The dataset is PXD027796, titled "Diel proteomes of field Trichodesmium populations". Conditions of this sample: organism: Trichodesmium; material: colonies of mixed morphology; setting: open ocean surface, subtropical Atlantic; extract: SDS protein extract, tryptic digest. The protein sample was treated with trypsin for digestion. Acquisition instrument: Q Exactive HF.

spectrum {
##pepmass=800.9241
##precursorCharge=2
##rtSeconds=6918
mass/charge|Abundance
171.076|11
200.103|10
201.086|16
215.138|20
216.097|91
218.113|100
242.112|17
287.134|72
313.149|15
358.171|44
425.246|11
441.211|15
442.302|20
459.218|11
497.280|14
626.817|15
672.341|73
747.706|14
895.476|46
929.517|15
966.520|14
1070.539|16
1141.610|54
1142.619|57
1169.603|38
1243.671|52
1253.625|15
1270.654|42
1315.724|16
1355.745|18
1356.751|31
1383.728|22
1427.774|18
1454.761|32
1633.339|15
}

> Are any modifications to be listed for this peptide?
None.

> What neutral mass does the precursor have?
1599.834 Da, obtained as 2 × (m/z − 1.00728).

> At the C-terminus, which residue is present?
Glutamine, written Q.

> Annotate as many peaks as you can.
1142.619: y11; 1243.671: y12; 216.097: b3; 287.134: b4; 358.171: b5; 459.218: b6; 672.341: b8; 1070.539: b12; 1169.603: b13; 1454.761: b16; 441.211: b6-H2O; 1141.610: a13; 200.103: internal-GAA; 215.138: internal-LT

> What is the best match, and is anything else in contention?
{"SGAAATGRPPGFVALTQ": "confident"}

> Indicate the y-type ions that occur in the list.
y11 and y12.

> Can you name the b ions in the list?
b3, b4, b5, b6, b8, b12, b13 and b16.